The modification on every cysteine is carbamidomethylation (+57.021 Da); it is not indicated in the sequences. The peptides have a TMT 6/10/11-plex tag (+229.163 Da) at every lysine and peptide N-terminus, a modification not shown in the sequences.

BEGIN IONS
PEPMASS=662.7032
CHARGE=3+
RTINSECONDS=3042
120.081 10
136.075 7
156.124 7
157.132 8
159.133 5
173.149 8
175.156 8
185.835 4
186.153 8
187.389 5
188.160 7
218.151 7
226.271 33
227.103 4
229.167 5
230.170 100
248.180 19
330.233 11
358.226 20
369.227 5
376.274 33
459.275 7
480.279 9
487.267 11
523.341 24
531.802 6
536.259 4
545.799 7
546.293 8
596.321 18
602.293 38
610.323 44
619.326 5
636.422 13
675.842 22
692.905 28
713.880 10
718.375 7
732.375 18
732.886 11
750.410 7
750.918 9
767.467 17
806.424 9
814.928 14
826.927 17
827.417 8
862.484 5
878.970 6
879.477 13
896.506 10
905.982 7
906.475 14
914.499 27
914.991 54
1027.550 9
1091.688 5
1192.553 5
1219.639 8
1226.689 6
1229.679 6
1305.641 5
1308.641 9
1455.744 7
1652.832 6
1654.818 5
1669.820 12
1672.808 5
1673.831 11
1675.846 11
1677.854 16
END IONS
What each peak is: imm F (120.081), tag ion (230.170), a1 (330.233), b1 (358.226), y1 (376.274), a2 (459.275), b4++ (480.279), b2 (487.267), y2 (523.341), b5++ (545.799), b3 (602.293), b6++ (610.323), y3 (636.422), b7++ (675.842), y7++ (692.905), b8++ (732.375), y8++ (750.410), y8++ isotope (750.918), y4 (767.467), y9-NH3++ (806.424), y9++ (814.928), y5-NH3 (879.477), y5 (896.506), y6 (1027.550), b6 (1219.639)
ID: QEDKMEMLFK
Confidence in the match: very strong
Mods: only the fixed ones | Elemental formula: C80[13C]12H151N16[15N]3O24S2 | Calculated monoisotopic mass: 1985.0934 Da | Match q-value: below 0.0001 | From protein: Protein transport protein Sec24C (SEC24C, P53992) | Residues: 1054-1063 | Organism: Homo sapiens | Measured neutral mass: 1985.088 Da | Stretches of unproven order: none

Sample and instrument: Sampled organism(s): Homo sapiens. Sample conditions: strain: SaOS-2; material: osteosarcoma cells; tmt mix: MST4 overexpression and empty vector control, three replicates each. The digest was prepared with trypsin. The instrument was Orbitrap Fusion, and the fragmentation method was HCD.